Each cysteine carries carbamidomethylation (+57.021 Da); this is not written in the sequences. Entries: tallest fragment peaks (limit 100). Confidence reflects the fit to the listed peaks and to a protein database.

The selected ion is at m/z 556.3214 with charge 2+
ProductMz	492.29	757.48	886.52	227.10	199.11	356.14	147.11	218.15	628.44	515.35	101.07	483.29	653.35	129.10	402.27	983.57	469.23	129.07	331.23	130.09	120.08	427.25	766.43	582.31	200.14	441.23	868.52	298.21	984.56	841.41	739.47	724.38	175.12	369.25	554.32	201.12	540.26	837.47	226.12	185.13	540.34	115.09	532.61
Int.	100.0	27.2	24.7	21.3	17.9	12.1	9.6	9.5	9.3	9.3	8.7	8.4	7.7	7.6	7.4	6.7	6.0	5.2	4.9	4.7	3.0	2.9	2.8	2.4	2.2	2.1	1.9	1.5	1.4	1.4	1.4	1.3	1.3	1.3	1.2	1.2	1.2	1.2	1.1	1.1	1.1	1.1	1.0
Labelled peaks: 492.29 [y_9 2+], 757.48 [y_7], 886.52 [y_8], 227.10 [internal PE], 199.11 [internal PE-CO], 356.14 [internal PEE], 147.11 [y_1], 218.15 [y_2], 628.44 [y_6], 515.35 [y_5], 101.07 [a_2], 483.29 [y_9-H2O 2+], 653.35 [internal PEEILA], 129.10 [y_1-H2O], 402.27 [y_4], 983.57 [y_9], 469.23 [internal PEEI], 129.07 [b_2], 331.23 [y_3], 130.09 [y_1-NH3], 427.25 [internal EILA], 582.31 [internal PEEIL], 200.14 [y_2-H2O], 868.52 [y_8-H2O], 298.21 [internal ILA], 739.47 [y_7-H2O], 369.25 [internal LALA], 201.12 [y_2-NH3], 226.12 [b_3], 185.13 [internal LA]
Likeliest peptide: GAPEEILALAK (very strong, 99%)
Formula: C50H86N12O16
Theoretical neutral mass: 1110.6285 Da
Precursor mass error: -0.2 ppm
Bonds covered: 9 of 10
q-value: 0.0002
Order not shown by the fragments: G1-A2

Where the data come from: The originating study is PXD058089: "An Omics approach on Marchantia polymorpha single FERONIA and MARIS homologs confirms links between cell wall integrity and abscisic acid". The sample originates from Marchantia polymorpha. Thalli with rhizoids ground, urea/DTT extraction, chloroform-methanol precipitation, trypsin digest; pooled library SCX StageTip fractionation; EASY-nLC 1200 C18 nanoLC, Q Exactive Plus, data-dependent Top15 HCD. Experimental condition: run type: fraction series; material: thallus with rhizoids; pooled conditions: Tak-1, Tak-2, Mpfer-1, Mpmri-1; extract: strong cation exchange fractionation; fraction: SCX fraction 6. The protease here was trypsin. MS instrument: Q Exactive Plus | fragmentation: HCD.